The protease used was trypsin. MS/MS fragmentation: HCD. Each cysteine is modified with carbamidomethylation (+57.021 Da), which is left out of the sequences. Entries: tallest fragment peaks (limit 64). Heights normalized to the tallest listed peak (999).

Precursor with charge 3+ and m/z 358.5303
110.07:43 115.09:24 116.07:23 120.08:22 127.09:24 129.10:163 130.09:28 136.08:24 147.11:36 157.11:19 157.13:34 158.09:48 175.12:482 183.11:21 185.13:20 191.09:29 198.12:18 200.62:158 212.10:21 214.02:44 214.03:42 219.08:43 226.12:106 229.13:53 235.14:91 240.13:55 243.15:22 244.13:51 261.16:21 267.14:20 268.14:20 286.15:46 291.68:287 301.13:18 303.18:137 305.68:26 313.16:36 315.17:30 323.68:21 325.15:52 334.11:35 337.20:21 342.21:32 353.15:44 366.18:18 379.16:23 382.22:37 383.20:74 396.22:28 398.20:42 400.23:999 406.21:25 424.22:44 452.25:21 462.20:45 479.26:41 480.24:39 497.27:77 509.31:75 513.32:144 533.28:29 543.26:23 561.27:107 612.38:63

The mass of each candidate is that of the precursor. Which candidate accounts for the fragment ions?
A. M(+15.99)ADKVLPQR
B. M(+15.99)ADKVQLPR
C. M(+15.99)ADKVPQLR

A
Matching b and y ions: 10 for A, 7 for B and 7 for C.

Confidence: 0.99
Labelled peaks:
175.12 → y(1)
303.18 → y(2)
400.23 → y(3)
200.62 → y(3)^2
513.32 → y(4)
612.38 → y(5)
219.08 → b(2)
334.11 → b(3)
462.20 → b(4)
561.27 → b(5)
157.11 → y(1)-18
158.09 → y(1)-17
286.15 → y(2)-17
382.22 → y(3)-18
383.20 → y(3)-17
398.20 → b(4)-64
497.27 → b(5)-64
543.26 → b(5)-18
191.09 → a(2)
533.28 → a(5)
337.20 → precursor-64^3
198.12 → int(PQ-28)
226.12 → int(PQ)
244.13 → int(DK)